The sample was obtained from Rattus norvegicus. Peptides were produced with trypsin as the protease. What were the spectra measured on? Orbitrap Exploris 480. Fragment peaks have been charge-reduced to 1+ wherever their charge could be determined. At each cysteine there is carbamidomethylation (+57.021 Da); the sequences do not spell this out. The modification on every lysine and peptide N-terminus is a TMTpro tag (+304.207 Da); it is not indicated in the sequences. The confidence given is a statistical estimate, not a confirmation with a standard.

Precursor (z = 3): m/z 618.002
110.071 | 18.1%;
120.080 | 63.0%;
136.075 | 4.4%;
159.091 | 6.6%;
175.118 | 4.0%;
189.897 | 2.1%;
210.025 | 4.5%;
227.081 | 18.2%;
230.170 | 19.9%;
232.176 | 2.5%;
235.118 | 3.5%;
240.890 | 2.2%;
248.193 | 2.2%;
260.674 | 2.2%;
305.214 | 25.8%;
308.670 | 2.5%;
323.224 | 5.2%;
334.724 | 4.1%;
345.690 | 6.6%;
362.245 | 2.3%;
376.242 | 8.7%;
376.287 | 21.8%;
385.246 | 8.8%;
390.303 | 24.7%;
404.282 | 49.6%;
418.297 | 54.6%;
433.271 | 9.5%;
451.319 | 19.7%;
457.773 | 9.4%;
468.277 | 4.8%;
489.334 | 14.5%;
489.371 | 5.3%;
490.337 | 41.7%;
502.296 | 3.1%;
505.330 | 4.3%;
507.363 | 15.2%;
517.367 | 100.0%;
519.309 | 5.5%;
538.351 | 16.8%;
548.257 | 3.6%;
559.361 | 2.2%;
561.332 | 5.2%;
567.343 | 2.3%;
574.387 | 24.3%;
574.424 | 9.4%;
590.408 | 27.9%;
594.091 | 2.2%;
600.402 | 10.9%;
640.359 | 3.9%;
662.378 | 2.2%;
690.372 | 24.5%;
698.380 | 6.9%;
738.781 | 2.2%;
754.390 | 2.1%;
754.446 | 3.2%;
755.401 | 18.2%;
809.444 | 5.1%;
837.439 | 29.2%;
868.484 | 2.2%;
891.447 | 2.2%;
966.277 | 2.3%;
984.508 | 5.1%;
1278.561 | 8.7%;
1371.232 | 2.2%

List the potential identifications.
QQEFFLGCSK
Reliability: near certain, 99%

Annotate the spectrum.
120.080 [imm(F)]; 837.439 [b4]; 305.214 [tag ion]; 690.372 [b3]; 451.319 [y1]; 755.401 [y4]; 538.351 [y2]; 433.271 [b1]; 698.380 [y3]; 561.332 [b2]; 809.444 [a4]; 984.508 [b5]; 868.484 [y5]; 260.674 [y2-H2O(2+)]; 662.378 [a3]

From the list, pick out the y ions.
y1, y2, y3, y4 and y5.

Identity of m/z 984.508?
mz=984.508; ion=b5; description=the first 5 residues (QQEFF), charge 1+